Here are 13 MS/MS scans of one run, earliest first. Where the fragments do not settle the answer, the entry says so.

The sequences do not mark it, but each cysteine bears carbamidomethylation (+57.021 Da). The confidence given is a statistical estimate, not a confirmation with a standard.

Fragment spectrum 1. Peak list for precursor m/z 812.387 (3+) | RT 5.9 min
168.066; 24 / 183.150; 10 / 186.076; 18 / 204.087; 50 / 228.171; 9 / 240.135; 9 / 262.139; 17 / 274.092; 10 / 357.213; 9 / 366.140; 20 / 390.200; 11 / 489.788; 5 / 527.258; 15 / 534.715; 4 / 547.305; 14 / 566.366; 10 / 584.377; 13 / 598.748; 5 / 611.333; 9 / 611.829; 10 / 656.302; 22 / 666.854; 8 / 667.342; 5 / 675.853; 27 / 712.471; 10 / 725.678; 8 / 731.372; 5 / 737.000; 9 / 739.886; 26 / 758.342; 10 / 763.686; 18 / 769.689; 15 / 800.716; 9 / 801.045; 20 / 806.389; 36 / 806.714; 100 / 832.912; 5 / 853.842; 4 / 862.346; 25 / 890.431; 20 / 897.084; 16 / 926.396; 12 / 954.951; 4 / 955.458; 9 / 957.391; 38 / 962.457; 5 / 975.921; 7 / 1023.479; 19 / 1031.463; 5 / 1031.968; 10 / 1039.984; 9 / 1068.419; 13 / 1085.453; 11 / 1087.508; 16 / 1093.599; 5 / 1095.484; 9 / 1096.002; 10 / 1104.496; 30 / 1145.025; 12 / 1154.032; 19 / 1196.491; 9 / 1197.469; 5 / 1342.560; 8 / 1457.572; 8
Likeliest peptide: KVEKVKHEDQQ(deam)QGEDEHQDK (confidence 0.70); or KVEKVKHEDQ(deam)QQGEDEHQDK (confidence 0.30)
Too few site-determining ions to place the modification firmly.
Ions assigned, assuming the first: 806.714 prec-NH3 3+, 957.391 y8, 806.389 prec-H2O 3+, 1104.496 y18 2+, 675.853 b11 2+, 739.886 b12 2+, 862.346 y14 2+, 656.302 y5, 890.431 b15 2+, 1023.479 b17 2+, 1154.032 y19 2+, 262.139 y2, 1087.508 b18 2+, 769.689 y19 3+, 527.258 y4, 547.305 b9 2+, 584.377 b5, 1068.419 y9-NH3, 1145.025 b19 2+, 926.396 y15 2+, 1085.453 y9, 390.200 y3, 566.366 b5-H2O, 1031.968 y17-NH3 2+ 13C, 712.471 b6, 228.171 b2, 357.213 b3, 1039.984 y17 2+, 611.333 b10 2+, 1095.484 y18-H2O 2+, 955.458 b16 2+ 13C, 1196.491 y10-H2O, 666.854 b11-H2O 2+, 1342.560 y11, 1457.572 y12, 975.921 y16 2+, 489.788 b8 2+, 667.342 b11-NH3 2+, 1197.469 y10-NH3, 598.748 y10-H2O 2+, 832.912 b14 2+, 731.372 b12-NH3 2+, 1031.463 y17-NH3 2+, 1093.599 b9, 534.715 y9-NH3 2+, 954.951 b16 2+, 853.842 y14-NH3 2+

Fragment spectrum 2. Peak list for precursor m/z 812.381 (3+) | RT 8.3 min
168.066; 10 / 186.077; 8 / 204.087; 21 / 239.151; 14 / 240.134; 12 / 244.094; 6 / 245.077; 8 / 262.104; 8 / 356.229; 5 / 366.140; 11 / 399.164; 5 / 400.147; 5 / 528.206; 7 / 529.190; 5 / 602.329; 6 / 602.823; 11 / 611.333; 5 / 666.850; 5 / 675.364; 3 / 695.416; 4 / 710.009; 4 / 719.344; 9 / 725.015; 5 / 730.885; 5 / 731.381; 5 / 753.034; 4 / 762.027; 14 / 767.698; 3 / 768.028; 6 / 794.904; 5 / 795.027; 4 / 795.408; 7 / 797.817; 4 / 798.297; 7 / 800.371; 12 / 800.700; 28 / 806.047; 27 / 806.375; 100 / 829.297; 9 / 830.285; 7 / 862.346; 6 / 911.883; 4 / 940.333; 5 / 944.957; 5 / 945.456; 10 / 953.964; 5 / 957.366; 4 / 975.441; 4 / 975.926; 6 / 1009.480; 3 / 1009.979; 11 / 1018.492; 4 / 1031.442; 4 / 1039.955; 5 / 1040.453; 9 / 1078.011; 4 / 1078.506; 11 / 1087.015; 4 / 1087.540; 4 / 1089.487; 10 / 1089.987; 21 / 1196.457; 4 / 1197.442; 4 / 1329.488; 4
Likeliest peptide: QKVEKVKHEDQQQGEDEHQD picked at isotope +1 (confidence 0.85)
Ions assigned: 806.375 prec-NH3 3+, 806.047 prec-H2O 3+, 1089.987 y18 2+ 13C, 239.151 b2-H2O, 240.134 b2-NH3, 1078.506 b18-NH3 2+, 1009.979 b17-NH3 2+, 602.823 b10-NH3 2+, 945.456 b16-NH3 2+, 1089.487 y18 2+, 1040.453 y17 2+ 13C, 829.297 y7, 262.104 y2, 245.077 y2-NH3, 528.206 y4, 795.408 b13-NH3 2+ 13C, 602.329 b10-H2O 2+, 244.094 y2-H2O, 356.229 b3, 731.381 b12-NH3 2+ 13C, 399.164 y3, 1039.955 y17 2+, 794.904 b13-NH3 2+, 666.850 b11-NH3 2+, 953.964 b16 2+, 940.333 y8-NH3, 944.957 b16-H2O 2+, 730.885 b12-NH3 2+, 611.333 b10 2+, 1196.457 y10-NH3, 975.441 y16 2+, 1087.015 b18 2+, 695.416 b6-NH3, 957.366 y8, 1078.011 b18-H2O 2+, 1031.442 y17-NH3 2+, 1018.492 b17 2+, 1009.480 b17-H2O 2+, 675.364 b11 2+

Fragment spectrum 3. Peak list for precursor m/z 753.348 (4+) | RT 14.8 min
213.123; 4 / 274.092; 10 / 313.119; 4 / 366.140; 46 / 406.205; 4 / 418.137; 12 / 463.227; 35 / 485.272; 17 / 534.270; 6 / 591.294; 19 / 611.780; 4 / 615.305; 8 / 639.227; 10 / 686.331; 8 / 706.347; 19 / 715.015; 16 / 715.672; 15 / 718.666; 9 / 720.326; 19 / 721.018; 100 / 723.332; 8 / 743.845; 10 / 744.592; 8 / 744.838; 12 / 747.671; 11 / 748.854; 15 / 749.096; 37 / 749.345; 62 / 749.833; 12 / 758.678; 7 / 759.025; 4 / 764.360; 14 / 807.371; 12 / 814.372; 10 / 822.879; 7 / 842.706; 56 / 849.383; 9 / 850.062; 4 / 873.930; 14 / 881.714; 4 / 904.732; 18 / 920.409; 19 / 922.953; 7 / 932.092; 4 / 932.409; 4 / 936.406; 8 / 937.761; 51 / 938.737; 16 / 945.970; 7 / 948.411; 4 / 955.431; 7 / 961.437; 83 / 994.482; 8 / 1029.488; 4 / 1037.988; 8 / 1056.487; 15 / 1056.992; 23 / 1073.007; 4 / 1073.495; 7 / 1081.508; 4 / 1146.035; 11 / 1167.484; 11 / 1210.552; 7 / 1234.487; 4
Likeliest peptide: KAVADTRDQADGSRASVDSGSSEEQGGSSR (confidence 0.90)
Ions assigned: 961.437 y29 3+, 749.345 prec-NH3 4+ 13C, 842.706 y25 3+, 937.761 y28 3+, 749.096 prec-NH3 4+, 463.227 y5, 591.294 y6, 720.326 y7, 920.409 y19 2+, 904.732 y27 3+, 485.272 b5, 748.854 prec-H2O 4+, 764.360 b23 3+, 807.371 b24 3+, 1146.035 b23 2+, 1167.484 y12, 849.383 y8, 994.482 b20 2+, 1037.988 b21 2+, 615.305 b18 3+, 936.406 y9, 1210.552 b24 2+, 1073.007 b22-NH3 2+, 850.062 b25 3+, 406.205 y4, 1081.508 b22 2+, 1029.488 b21-NH3 2+

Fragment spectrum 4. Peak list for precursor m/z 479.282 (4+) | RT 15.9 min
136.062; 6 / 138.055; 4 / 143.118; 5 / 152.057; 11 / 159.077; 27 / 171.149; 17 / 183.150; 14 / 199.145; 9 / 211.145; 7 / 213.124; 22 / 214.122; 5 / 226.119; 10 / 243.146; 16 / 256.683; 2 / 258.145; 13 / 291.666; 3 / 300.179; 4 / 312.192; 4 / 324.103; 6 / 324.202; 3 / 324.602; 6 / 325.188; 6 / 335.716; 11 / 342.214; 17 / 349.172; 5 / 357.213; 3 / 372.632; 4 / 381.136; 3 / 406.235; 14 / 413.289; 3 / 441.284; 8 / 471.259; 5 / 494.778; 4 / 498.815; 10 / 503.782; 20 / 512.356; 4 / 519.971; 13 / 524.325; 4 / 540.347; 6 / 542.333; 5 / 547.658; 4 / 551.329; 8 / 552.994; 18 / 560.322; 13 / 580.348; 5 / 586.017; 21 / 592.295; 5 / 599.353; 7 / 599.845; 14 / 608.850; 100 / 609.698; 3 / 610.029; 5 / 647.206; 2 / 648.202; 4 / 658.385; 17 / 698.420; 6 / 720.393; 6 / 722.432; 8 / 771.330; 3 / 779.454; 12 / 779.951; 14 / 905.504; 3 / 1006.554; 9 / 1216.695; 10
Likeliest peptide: SAVVNKVPLTGKKKDKSD (confidence 0.99)
Ions assigned: 608.850 y11 2+, 159.077 b2, 586.017 y16 3+, 503.782 y9 2+, 552.994 y15 3+, 658.385 y12 2+, 342.214 int VNK, 171.149 int VV-CO, 243.146 int NK, 406.235 y11 3+, 779.951 y14 2+ 13C, 183.150 int PL-CO, 599.845 y11-H2O 2+, 519.971 y14 3+, 258.145 b3, 560.322 y10 2+, 779.454 y14 2+, 1216.695 y11, 1006.554 y9, 199.145 int VV, 722.432 y13 2+, 441.284 int VVNK, 211.145 int PL, 599.353 b6, 698.420 b7, 720.393 y6, 349.172 y3, 610.029 y17 3+ 13C, 592.295 y5, 471.259 b5, 300.179 b6 2+, 312.192 int PLT, 494.778 y9-H2O 2+, 905.504 y8, 291.666 b6-NH3 2+, 357.213 b4, 609.698 y17 3+

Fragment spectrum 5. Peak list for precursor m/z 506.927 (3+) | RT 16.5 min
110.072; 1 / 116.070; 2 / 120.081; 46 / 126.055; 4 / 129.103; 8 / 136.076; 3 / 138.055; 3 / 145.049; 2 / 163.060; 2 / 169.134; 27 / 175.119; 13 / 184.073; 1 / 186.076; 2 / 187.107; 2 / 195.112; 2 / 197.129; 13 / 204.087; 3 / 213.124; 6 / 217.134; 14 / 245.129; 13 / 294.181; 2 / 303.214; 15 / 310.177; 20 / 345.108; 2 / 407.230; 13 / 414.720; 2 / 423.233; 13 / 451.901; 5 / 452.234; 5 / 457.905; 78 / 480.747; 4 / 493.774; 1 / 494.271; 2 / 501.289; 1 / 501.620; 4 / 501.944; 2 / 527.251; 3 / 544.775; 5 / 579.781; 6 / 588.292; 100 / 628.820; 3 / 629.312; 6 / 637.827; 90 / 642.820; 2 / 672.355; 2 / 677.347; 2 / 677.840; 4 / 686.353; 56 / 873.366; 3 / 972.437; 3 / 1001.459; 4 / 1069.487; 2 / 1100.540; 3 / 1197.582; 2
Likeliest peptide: FPVSQDQEREKR (confidence 0.99)
Ions assigned: 588.292 y9 2+, 637.827 y10 2+, 457.905 y11 3+, 686.353 y11 2+, 120.081 immonium F, 169.134 int PV-CO, 303.214 y2, 217.134 a2, 197.129 int PV, 245.129 b2, 175.119 y1, 423.233 y6 2+, 629.312 y10-NH3 2+, 579.781 y9-NH3 2+, 544.775 y8 2+, 480.747 y7 2+, 677.840 y11-NH3 2+, 628.820 y10-H2O 2+, 187.107 int VS, 677.347 y11-H2O 2+, 414.720 y6-NH3 2+

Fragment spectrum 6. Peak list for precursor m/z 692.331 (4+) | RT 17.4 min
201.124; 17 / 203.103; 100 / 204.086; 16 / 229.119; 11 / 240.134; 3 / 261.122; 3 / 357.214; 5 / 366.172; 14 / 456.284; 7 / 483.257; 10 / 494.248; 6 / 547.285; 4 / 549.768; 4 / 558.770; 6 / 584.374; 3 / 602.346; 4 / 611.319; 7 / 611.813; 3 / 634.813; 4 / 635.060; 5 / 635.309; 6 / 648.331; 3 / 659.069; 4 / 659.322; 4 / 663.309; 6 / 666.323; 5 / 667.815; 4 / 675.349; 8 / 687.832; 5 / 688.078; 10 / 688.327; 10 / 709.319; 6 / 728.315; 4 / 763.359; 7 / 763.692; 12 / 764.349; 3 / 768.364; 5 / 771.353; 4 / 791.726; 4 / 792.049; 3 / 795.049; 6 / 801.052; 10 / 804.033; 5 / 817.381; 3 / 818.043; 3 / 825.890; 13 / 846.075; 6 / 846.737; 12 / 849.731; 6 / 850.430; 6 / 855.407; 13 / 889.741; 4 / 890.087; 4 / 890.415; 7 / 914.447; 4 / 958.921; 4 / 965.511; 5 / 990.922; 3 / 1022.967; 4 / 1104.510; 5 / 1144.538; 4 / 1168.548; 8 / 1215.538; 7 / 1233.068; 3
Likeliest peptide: VEKVKHEDQQQGEDEHQDKIYPS (confidence 0.99)
Ions assigned: 203.103 y2, 201.124 a2, 366.172 y3, 855.407 b21 3+, 825.890 b14 2+, 846.737 y21 3+, 763.692 b19 3+ 13C, 229.119 b2, 801.052 b20 3+, 483.257 b8 2+, 688.078 prec-NH3 4+, 688.327 prec-NH3 4+ 13C, 675.349 b11 2+, 890.415 b15 2+, 763.359 b19 3+, 611.319 b10 2+, 456.284 b4, 709.319 y12 2+, 558.770 y9 2+, 850.430 y7, 494.248 y8 2+, 965.511 b8, 687.832 prec-H2O 4+, 804.033 y20 3+, 768.364 b13 2+, 357.214 b3, 547.285 b9 2+, 889.741 y22 3+, 1144.538 b19 2+, 728.315 y18 3+, 549.768 y9-H2O 2+, 958.921 y16 2+, 1022.967 b17 2+, 817.381 b14-NH3 2+, 261.122 int YP, 764.349 y13-H2O 2+, 584.374 b5

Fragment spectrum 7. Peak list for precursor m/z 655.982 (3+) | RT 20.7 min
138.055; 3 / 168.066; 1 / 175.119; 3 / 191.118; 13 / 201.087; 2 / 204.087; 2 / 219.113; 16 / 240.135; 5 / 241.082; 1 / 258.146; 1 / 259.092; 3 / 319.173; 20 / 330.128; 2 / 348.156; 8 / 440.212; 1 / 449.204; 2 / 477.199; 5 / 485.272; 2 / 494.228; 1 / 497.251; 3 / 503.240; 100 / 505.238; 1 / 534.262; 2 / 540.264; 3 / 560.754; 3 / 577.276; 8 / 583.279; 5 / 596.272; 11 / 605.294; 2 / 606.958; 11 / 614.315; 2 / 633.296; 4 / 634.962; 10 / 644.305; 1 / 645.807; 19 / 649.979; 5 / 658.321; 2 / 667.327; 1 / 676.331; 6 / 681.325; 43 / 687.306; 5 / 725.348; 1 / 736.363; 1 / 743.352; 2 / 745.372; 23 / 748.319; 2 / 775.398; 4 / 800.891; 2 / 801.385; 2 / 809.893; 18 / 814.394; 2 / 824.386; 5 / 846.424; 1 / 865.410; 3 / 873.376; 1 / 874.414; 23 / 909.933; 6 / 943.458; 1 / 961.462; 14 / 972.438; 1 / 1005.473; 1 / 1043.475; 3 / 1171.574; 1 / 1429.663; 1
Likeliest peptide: FAEEKAVADTRDQADGSR (confidence 0.99)
Ions assigned: 503.240 y9 2+, 681.325 y13 2+, 745.372 y14 2+, 874.414 y16 2+, 319.173 y3, 645.807 y12 2+, 809.893 y15 2+, 219.113 b2, 961.462 b9, 191.118 a2, 596.272 y11 2+, 606.958 y17 3+, 348.156 b3, 909.933 y17 2+, 676.331 b6, 583.279 y16 3+, 824.386 b15 2+, 240.135 int EK-H2O, 477.199 b4, 649.979 prec-H2O 3+, 775.398 b7, 633.296 y6, 175.119 y1, 540.264 y15 3+, 259.092 int EE, 560.754 y10 2+, 865.410 y16-H2O 2+, 605.294 b5, 658.321 b6-H2O, 748.319 y7, 201.087 int AE, 801.385 y15-NH3 2+, 330.128 int AEE, 800.891 y15-H2O 2+, 449.204 a4, 736.363 y14-H2O 2+, 1005.473 y9, 943.458 b9-H2O, 241.082 int EE-H2O, 258.146 int EK, 667.327 b12 2+, 505.238 y5

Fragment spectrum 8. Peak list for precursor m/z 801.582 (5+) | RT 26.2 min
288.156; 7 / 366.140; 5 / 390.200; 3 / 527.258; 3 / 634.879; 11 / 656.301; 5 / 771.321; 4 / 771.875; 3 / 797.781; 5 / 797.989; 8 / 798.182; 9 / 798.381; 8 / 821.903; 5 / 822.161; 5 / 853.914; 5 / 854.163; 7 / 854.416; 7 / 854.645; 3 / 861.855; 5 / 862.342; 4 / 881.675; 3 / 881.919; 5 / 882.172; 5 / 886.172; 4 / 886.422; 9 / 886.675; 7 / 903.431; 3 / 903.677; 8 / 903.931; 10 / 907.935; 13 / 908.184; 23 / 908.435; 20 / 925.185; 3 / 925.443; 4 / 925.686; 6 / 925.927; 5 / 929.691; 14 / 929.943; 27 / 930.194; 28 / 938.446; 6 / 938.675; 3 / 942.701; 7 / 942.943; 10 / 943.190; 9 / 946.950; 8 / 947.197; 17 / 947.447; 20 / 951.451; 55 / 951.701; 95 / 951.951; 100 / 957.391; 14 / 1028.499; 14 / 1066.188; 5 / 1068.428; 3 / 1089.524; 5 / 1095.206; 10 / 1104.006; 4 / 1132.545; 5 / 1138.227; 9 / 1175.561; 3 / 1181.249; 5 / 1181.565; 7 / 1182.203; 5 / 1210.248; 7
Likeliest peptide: SLSSSEESITEYKQKVEKVKHEDQQQGEDEHQDK picked at isotope +1 (confidence 0.85)
Ions assigned: 957.391 y8, 1028.499 y25 3+, 1095.206 y27 3+, 1138.227 y28 3+, 797.989 prec-NH3 5+, 288.156 b3, 1210.248 y30 3+, 797.781 prec-H2O 5+, 1181.249 y29 3+, 656.301 y5, 861.855 y14 2+, 1066.188 y26 3+, 1104.006 y18 2+, 771.321 y6, 1068.428 y9-NH3, 527.258 y4, 390.200 y3

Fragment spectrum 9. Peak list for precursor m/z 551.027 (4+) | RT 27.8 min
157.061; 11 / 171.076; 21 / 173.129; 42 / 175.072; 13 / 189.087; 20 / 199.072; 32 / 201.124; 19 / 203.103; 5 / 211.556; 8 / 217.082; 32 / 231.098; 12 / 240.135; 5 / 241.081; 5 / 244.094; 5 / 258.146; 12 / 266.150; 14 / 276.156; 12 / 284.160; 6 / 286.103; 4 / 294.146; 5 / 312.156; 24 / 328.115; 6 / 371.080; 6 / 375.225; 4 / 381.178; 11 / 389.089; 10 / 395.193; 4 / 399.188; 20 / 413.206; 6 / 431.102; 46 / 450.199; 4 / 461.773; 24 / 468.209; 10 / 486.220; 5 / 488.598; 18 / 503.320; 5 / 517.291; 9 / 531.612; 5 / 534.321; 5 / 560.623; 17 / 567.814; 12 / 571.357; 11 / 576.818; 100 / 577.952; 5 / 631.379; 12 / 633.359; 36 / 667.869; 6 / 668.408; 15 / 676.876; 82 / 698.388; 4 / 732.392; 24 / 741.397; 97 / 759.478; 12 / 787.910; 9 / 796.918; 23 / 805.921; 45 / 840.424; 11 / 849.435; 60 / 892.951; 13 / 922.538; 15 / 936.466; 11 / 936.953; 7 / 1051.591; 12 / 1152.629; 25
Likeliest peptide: ESLSSSEESITEYKQKVEK (confidence 0.99)
Ions assigned: 576.818 y9 2+, 741.397 y12 2+, 676.876 y11 2+, 849.435 y14 2+, 805.921 y13 2+, 173.129 int SL-CO, 633.359 y10 2+, 199.072 b2-H2O, 217.082 b2, 1152.629 y9, 312.156 b3-H2O, 461.773 y7 2+, 732.392 y12-H2O 2+, 796.918 y13-H2O 2+, 399.188 b4-H2O, 189.087 a2, 201.124 int SL, 922.538 y7, 175.072 int SS, 892.951 y15 2+, 631.379 y5, 231.098 int TE, 567.814 y9-H2O 2+, 276.156 y2, 258.146 y2-H2O, 759.478 y6, 840.424 y14-H2O 2+, 157.061 int SS-H2O, 936.466 y16 2+, 517.291 y8-H2O 2+, 667.869 y11-H2O 2+, 203.103 int TE-CO, 486.220 b5-H2O, 503.320 y4, 375.225 y3

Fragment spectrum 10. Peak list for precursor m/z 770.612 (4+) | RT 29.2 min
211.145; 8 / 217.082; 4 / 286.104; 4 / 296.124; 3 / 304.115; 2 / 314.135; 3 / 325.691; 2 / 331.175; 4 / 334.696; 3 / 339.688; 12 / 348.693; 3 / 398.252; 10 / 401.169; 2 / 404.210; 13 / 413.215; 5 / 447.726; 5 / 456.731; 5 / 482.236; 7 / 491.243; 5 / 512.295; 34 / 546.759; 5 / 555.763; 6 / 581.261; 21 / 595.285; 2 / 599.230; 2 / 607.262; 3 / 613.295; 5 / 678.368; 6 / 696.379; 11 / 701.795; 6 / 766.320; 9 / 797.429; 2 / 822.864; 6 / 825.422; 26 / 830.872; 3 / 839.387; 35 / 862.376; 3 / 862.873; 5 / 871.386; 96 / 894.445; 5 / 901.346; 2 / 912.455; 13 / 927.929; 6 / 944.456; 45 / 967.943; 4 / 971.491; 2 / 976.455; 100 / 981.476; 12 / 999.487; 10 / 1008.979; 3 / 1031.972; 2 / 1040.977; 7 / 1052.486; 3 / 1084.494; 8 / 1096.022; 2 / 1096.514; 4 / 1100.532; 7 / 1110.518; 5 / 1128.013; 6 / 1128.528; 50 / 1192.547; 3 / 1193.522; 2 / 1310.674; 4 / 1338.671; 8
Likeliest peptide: RLQNPSESSEPIPLESREEYMNGM(ox)NR (confidence 0.80); or RLQNPSESSEPIPLESREEYM(ox)NGMNR (confidence 0.15)
Too few site-determining ions to place the modification firmly.
Ions assigned, assuming the first: 976.455 y16 2+, 871.386 y14 2+, 1128.528 b10, 944.456 y16-CH4SO 2+, 839.387 y14-CH4SO 2+, 512.295 b4, 825.422 b7, 581.261 y14 3+, 912.455 b8, 404.210 b7-H2O 2+, 981.476 b9-H2O, 339.688 b6-H2O 2+, 696.379 b6, 999.487 b9, 398.252 b3, 766.320 y12 2+, 1338.671 b12, 1084.494 y18 2+, 211.145 int PI, 1100.532 a10, 1040.977 y17 2+, 555.763 b10-H2O 2+, 1128.013 y19 2+, 678.368 b6-H2O, 701.795 y11 2+, 927.929 y15 2+, 822.864 y13 2+, 613.295 b11 2+, 447.726 b8-H2O 2+, 456.731 b8 2+, 1110.518 b10-H2O, 491.243 b9-H2O 2+, 894.445 b8-H2O, 862.873 y14-NH3 2+, 413.215 b7 2+, 967.943 y16-NH3 2+, 286.104 int SES-H2O, 217.082 int SE, 1310.674 a12, 1008.979 y17-CH4SO 2+, 314.135 int PSE, 348.693 b6 2+, 296.124 int PSE-H2O, 862.376 y14-H2O 2+, 607.262 y5, 1031.972 y17-H2O 2+, 401.169 int PSES, 797.429 a7, 971.491 a9, 304.115 int SES

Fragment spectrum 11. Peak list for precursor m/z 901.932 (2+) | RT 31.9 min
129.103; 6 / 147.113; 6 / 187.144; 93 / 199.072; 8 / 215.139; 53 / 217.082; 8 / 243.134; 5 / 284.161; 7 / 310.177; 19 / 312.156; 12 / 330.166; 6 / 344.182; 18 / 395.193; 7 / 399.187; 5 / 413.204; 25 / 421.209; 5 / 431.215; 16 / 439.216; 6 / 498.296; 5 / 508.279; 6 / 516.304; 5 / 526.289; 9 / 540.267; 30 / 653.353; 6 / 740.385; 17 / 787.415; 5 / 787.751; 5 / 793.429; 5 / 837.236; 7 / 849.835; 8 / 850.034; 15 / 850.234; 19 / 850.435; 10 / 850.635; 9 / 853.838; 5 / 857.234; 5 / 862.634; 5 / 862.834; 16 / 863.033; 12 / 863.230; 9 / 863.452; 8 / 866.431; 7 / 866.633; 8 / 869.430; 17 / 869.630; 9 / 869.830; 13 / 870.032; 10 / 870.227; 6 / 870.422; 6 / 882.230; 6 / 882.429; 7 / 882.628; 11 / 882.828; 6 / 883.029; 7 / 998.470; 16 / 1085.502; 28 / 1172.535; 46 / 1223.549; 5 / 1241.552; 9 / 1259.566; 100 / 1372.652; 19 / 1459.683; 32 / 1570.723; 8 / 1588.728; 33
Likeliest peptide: TIESLSSSEESITEYK (confidence 0.99)
Ions assigned: 1259.566 y11, 187.144 a2, 215.139 b2, 1172.535 y10, 1588.728 y14, 1459.683 y13, 540.267 y4, 1085.502 y9, 413.204 b4-H2O, 310.177 y2, 1372.652 y12, 344.182 b3, 740.385 y6, 869.430 y7, 998.470 y8, 431.215 b4, 312.156 int IES-H2O, 526.289 b5-H2O, 1241.552 y11-H2O, 217.082 int ES, 1570.723 y14-H2O, 199.072 int ES-H2O, 147.113 y1, 439.216 y3, 330.166 int IES, 653.353 y5, 129.103 y1-H2O, 421.209 y3-H2O, 243.134 int IE

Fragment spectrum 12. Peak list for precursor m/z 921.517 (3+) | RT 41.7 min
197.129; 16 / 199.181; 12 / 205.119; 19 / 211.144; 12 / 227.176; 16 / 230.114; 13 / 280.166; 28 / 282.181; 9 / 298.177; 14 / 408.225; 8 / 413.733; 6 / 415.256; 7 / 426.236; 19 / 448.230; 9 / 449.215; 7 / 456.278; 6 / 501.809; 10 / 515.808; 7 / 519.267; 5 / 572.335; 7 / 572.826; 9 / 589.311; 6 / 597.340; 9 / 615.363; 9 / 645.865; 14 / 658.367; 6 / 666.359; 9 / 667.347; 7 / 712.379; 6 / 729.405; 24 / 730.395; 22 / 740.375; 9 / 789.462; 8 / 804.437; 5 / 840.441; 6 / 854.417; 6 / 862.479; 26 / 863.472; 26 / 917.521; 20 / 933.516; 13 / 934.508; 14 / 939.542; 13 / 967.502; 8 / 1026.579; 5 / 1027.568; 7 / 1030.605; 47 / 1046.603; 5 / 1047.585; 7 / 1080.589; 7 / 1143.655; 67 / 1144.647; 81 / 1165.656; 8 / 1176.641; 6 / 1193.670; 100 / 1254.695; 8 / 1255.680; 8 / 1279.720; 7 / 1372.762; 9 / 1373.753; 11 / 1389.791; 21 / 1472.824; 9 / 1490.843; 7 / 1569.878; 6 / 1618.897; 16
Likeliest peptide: LLLNPTHQIYPVTQPLAPVHNPISV picked at isotope +1 (confidence 0.50); or LLLNPTHQIYPVTQPLAPVHN(deam)PISV (confidence 0.25); or LLLNPTHQIYPVTQ(deam)PLAPVHNPISV (confidence 0.10)
Ions assigned, assuming the first: 1193.670 b10, 1143.655 y11, 1030.605 b9, 280.166 int PVT-H2O, 862.479 y8, 1389.791 b12, 917.521 b8, 205.119 y2, 426.236 int LNPT, 227.176 b2, 1618.897 b14, 197.129 int PV, 298.177 int PVT, 645.865 b11 2+, 933.516 y9, 230.114 int TQ, 211.144 int PL, 199.181 a2, 1472.824 b13-H2O, 740.375 int PTHQIY, 448.230 int PVHN, 615.363 int PLAPVH, 666.359 y6, 282.181 int PLA, 597.340 b10 2+, 1372.762 y13, 1254.695 y12-NH3, 789.462 b7, 572.335 y11 2+, 415.256 y4, 515.808 b9 2+, 1490.843 b13, 658.367 int PVHNPI, 1176.641 b10-NH3, 1046.603 y10

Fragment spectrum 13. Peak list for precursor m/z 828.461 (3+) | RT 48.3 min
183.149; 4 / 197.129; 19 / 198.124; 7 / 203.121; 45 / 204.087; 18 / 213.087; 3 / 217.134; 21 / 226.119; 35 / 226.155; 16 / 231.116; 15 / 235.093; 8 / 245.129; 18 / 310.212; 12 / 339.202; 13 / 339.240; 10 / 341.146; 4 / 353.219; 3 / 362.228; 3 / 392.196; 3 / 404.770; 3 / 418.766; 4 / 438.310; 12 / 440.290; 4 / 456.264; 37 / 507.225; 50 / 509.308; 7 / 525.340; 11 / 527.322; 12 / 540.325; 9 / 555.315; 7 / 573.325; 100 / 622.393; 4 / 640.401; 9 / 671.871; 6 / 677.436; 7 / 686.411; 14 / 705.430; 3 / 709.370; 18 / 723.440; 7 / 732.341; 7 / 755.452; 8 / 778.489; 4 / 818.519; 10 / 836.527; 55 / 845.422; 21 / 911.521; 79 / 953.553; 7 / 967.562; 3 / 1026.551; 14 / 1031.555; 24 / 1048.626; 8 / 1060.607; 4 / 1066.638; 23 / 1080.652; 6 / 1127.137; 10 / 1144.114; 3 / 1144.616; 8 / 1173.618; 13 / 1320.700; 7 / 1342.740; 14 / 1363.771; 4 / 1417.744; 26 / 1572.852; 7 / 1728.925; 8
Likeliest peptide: VMPVLKSPTIPFFDPQIPKLTD (confidence 0.99)
Ions assigned: 573.325 y5, 911.521 y8, 507.225 int PFFD, 203.121 a2, 456.264 y8 2+, 226.119 int PQ, 1417.744 y12, 1066.638 b10, 217.134 int PF-CO, 197.129 int PV, 245.129 int PF, 709.370 y12 2+, 226.155 int PK, 231.116 b2, 686.411 y6, 1026.551 y9, 339.202 int PQI, 1173.618 y10, 438.310 int PVLK, 310.212 int PVL, 525.340 int PVLKS, 1127.137 y20 2+, 339.240 int IPK, 540.325 b5, 755.452 b7, 1048.626 b10-H2O, 235.093 y2, 1728.925 y15, 198.124 int PQ-CO, 953.553 b9, 1572.852 b14, 555.315 y5-H2O, 677.436 int PQIPKL, 732.341 int PFFDPQ, 1320.700 y11, 341.146 int DPQ, 622.393 int PVLKSP, 440.290 int PKLT, 392.196 int PFF, 213.087 int DP

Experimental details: The sample material stems from Homo sapiens. The fragments were produced by HCD.